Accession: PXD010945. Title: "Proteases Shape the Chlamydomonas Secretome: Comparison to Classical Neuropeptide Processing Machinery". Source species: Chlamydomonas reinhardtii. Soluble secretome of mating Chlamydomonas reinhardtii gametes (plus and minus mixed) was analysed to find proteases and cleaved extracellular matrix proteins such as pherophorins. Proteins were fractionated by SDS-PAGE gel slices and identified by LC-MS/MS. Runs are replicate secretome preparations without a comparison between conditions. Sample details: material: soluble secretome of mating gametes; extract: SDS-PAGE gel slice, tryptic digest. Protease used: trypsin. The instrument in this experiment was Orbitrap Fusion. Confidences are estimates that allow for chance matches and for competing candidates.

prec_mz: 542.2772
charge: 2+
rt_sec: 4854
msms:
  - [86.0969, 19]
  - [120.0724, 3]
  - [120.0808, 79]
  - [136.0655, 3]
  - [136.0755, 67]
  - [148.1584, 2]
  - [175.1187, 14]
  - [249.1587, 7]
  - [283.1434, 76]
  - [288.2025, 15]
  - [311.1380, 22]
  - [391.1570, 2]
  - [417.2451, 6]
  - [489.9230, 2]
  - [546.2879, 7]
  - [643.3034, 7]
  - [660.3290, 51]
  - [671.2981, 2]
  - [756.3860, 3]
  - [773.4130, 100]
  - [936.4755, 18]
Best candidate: FYLNEEIR [very high]
Modifications: none
Matched intensity: 96%
Bonds covered: 7 of 7
Neutral mass: 1082.540 Da
Order not shown by the fragments: none
Peak annotations:
immonium L/I 86.0969
immonium F 120.0808
immonium Y 136.0755
y1 175.1187
a2 283.1434
y2 288.2025
b2 311.1380
y3 417.2451
y4 546.2879
y5-NH3 643.3034
y5 660.3290
y6-NH3 756.3860
y6 773.4130
y7 936.4755